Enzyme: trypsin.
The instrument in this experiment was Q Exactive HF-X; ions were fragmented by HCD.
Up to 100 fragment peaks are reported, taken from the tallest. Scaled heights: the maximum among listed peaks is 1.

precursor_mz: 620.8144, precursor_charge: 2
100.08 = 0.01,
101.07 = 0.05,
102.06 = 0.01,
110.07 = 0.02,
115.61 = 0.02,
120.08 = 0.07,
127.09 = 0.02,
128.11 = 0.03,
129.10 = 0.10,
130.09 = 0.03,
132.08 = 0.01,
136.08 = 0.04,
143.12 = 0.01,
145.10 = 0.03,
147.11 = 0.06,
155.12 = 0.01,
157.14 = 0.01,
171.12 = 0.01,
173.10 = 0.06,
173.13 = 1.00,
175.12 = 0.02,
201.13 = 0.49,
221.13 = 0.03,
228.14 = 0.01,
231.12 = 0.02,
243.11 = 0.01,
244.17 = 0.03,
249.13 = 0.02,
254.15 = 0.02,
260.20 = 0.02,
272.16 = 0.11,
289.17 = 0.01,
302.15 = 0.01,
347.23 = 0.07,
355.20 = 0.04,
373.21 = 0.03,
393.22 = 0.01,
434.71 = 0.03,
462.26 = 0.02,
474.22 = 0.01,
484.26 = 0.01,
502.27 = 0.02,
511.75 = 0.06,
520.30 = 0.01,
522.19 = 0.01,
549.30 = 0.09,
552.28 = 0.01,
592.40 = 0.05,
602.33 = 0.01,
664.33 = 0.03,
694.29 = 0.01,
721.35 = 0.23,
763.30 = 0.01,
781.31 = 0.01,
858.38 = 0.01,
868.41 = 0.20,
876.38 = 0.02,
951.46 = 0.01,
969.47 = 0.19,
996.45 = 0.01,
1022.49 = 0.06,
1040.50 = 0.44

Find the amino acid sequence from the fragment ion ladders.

A precursor at m/z 620.8144 with charge 2+ means a neutral mass of 1239.614 Da.

With water plus a proton (19.018) as the starting point, the y ladder from the C-terminus reads:
y1 147.11: +128.09 = K
y2 260.20: +113.09 = L/I
y3 347.23: +87.03 = S
y4 462.26: +115.03 = D
y5 549.30: +87.04 = S
y6 664.33: +115.03 = D
y7 721.35: +57.02 = G
y8 868.41: +147.06 = F
y9 969.47: +101.06 = T
y10 1040.50: +71.03 = A
Whole peptide (MH+) minus the last y ion: 200.12 = a gap consistent with L/I + S, or T + V

b-ion ladder, read starting at the N-terminus, from a single proton (1.007):
b2 201.13: +200.12 = a gap consistent with L/I + S, or T + V
b3 272.16: +71.03 = A
b4 373.21: +101.05 = T

These steps get as far as [200.12]ATFGDSDSLK, leaving the gaps open. Mass does not tell L from I, so L stands for either.

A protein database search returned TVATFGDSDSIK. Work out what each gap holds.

TV accounts for the 200.12 gap (calc. 200.116).
The whole peptide comes to 1239.598 Da, against 1239.614 measured.

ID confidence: 0.99
Annotation:
120.08 → immonium F
129.10 → y1-H2O
130.09 → y1-NH3
143.12 → internal VA-CO
145.10 → internal AT-CO
147.11 → y1
171.12 → internal VA
173.10 → internal AT
173.13 → a2
201.13 → b2
221.13 → internal TF-CO
231.12 → internal TF-H2O
244.17 → a3
249.13 → internal TF
254.15 → b3-H2O
260.20 → y2
272.16 → b3
347.23 → y3
355.20 → b4-H2O
373.21 → b4
434.71 → y8^2+
462.26 → y4
502.27 → b5-H2O
511.75 → y10-H2O^2+
549.30 → y5
664.33 → y6
721.35 → y7
868.41 → y8
951.46 → y9-H2O
969.47 → y9
1022.49 → y10-H2O
1040.50 → y10